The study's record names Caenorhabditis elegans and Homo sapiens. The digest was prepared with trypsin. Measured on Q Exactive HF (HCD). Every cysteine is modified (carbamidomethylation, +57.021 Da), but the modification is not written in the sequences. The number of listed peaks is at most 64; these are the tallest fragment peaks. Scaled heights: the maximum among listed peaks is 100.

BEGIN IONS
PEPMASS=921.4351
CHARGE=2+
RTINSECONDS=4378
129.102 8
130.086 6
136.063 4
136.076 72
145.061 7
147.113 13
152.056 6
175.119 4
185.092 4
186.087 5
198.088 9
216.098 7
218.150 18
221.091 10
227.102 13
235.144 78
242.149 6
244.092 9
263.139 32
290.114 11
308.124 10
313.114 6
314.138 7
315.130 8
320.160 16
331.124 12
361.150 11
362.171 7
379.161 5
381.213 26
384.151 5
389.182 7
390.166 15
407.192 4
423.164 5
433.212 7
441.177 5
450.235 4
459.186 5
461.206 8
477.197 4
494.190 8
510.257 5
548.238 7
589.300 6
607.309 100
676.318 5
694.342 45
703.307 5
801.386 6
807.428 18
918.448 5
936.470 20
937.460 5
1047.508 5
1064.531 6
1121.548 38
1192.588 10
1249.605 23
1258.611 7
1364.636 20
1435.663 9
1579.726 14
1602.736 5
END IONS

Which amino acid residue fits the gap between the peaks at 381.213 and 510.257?
It works out to 129.044, which fits glutamate (E) (residue mass 129.043).

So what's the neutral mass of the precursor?
1840.856 Da, found by subtracting 1.00728 from the m/z and multiplying the difference by 2.

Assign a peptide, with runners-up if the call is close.
VYGSADGAGQELSPEYAK
Estimated confidence: 99%
Lower-ranked matches: none

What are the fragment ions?
y1 at 147.113; y2 at 218.150; y3 at 381.213; y4 at 510.257; y5 at 607.309; y6 at 694.342; y7 at 807.428; y8 at 936.470; y9 at 1064.531; y10 at 1121.548; y11 at 1192.588; y12 at 1249.605; y13 at 1364.636; y14 at 1435.663; y16 at 1579.726; b2 at 263.139; b3 at 320.160; b4 at 407.192; y1-H2O at 129.102; y1-NH3 at 130.086; y5-H2O at 589.300; y9-NH3 at 1047.508; b4-H2O at 389.182; b8-H2O at 703.307; a2 at 235.144; internal GS at 145.061; internal SP at 185.092; internal GQ at 186.087; internal GSA-H2O at 198.088; internal GSA at 216.098; internal YG at 221.091; internal PE at 227.102; internal ADG at 244.092; internal YGS-H2O at 290.114; internal YGS at 308.124; internal SPE at 314.138; internal GQE at 315.130; internal GSAD at 331.124; internal YGSA at 379.161; internal PEY at 390.166; internal PEYA at 461.206; internal SPEY at 477.197; imm. Y at 136.076

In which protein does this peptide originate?
Reticulocalbin-3 (calu-1, G5EBH7, Caenorhabditis elegans), residues 127 to 144.

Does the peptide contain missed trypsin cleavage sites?
There are none.

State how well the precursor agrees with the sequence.
Calc. m/z 921.4312, error +4.2 ppm.